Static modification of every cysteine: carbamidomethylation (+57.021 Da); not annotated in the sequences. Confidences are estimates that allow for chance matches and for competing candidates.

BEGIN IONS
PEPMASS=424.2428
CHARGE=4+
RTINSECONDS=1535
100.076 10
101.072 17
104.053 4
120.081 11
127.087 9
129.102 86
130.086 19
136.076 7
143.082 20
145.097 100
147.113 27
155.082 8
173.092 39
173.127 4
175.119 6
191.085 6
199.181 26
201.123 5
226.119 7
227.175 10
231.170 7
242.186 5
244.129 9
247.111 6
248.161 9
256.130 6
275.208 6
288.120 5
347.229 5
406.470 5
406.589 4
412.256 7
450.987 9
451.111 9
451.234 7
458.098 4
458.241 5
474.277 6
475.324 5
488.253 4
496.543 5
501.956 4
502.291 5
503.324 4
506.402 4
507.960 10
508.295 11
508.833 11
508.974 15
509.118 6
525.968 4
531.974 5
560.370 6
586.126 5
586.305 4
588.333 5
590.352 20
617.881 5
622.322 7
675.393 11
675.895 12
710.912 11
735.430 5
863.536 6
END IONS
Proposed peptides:
1) TATADDKKLQFSLKK (confidence 99%)
Precursor error: +0.6 ppm
Cleavages seen: 9 of 14
Precursor neutral mass: 1692.942 Da
Order taken from the database: T1-A2, L9-F11, S12-L13
Peaks accounted for:
145.097 → a2
129.102 → y1-H2O
173.092 → b2
147.113 → y1
130.086 → y1-NH3
101.072 → imm Q
675.895 → y11^2 iso1
675.393 → y11^2
120.081 → imm F
710.912 → y12^2
508.295 → y13^3 iso1
507.960 → y13^3
244.129 → ATA internal
155.082 → b2-H2O
226.119 → ATA-H2O internal
412.256 → y10^3
474.277 → y12^3
275.208 → y2
863.536 → y7
560.370 → y9^2
256.130 → b3-H2O
617.881 → y10^2
475.324 → y4
288.120 → TAD internal

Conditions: The biological material was derived from Homo sapiens. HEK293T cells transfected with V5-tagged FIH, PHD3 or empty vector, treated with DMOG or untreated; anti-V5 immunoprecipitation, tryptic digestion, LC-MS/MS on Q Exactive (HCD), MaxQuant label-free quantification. Conditions of this sample: strain: HEK293T; medium: DMEM with 10% fetal calf serum and 2 mM glutamine; method: Q Exactive, HCD, label-free. Enzyme: trypsin. The peptide ions were fragmented by HCD.